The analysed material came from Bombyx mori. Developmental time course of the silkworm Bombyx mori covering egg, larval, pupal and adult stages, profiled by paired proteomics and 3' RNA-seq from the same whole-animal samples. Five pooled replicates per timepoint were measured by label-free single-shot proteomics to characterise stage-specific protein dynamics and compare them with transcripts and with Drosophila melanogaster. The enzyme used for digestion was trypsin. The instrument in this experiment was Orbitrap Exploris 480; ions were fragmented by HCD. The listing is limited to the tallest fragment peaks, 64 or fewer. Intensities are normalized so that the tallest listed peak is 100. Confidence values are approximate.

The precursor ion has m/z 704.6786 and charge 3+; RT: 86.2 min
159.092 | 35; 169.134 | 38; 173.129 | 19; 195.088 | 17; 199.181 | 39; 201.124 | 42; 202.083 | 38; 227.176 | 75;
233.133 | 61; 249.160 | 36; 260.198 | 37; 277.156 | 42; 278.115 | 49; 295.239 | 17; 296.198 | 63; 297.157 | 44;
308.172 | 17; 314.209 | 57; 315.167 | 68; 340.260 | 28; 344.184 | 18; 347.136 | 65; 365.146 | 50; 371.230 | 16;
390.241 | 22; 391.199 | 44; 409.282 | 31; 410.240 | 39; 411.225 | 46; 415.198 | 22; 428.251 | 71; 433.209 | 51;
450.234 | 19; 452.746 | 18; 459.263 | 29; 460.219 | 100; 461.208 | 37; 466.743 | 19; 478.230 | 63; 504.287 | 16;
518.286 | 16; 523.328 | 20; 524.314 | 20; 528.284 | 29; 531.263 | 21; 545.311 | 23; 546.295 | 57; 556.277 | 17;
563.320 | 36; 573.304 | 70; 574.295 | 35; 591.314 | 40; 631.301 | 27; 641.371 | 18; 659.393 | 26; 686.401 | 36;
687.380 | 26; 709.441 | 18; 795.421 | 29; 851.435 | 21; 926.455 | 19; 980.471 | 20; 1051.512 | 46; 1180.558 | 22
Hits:
  M[Oxidation]IGHLINHEAEFWEELK | secure, 99%
Chemical formula: C96H142N24O28S; Monoisotopic mass: 2111.0146 Da; Mass error: -0.3 ppm; Intensity explained: 17%; From protein: Chemosensory protein 5 (692615, Q3LBA3); Residues: 87-103; Measured neutral mass: 2111.014 Da; Order taken from the database: M1-I2, G3-N7, F12-W13, L16-K17
Fragment matches: y2 (260.198), y4 (518.286), y6 (851.435), y7 (980.471), y8 (1051.512), y9 (1180.558), y15^2 (926.455), b7 (795.421), b8^2 (466.743), b9^2 (531.263), b11^2 (631.301), y3-H2O (371.230), a2 (233.133), imm. W (159.092)